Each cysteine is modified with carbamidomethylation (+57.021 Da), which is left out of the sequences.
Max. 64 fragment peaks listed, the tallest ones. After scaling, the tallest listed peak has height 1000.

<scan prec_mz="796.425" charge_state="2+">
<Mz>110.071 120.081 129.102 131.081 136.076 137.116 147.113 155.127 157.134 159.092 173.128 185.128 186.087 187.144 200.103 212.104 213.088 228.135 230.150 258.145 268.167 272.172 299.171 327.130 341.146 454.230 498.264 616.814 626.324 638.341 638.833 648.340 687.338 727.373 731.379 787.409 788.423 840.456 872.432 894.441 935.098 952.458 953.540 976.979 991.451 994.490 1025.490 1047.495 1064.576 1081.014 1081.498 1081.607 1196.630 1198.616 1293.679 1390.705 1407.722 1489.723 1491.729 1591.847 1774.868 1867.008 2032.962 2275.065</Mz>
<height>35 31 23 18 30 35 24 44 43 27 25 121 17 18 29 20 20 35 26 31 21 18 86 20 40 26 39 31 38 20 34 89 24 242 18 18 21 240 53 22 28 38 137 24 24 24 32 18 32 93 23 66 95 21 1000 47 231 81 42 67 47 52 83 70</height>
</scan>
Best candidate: IANPDQLLTQDVEK(+8)
P(correct): 99%
Mods: a heavy SILAC label on K14
Formula: C62[13C]6H114N16[15N]2O25
Share of listed intensity explained: 67%
Cleavages seen: 10 of 13
Species: Homo sapiens
Order not shown by the fragments: I1-A2, D11-E13
Ion assignments: 137.116 y1-18; 155.127 y1; 157.134 a2; 185.128 b2; 186.087 int. AN; 212.104 int. NP; 213.088 int. PD; 299.171 b3; 327.130 int. NPD; 341.146 int. PDQ; 454.230 int. PDQL; 498.264 y4; 626.324 y5; 638.341 y11-18^2; 638.833 y11-17^2; 727.373 y6; 840.456 y7; 953.540 y8; 1064.576 y9-17; 1081.607 y9; 1196.630 y10; 1293.679 y11; 1390.705 y12-17; 1407.722 y12; 1591.847 prec

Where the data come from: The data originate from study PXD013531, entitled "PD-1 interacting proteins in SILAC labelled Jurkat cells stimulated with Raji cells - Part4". The sample derives from Homo sapiens. Recorded for this sample: strain: Jurkat T cells with heavy-labelled Raji B cells; material: PD-1-OST affinity-purified complexes from cell lysate; extract: Strep-Tactin affinity purification. Protease for the digest: trypsin. Instrument: Orbitrap Fusion Lumos. Note that fragments of known charge are reported as if singly charged.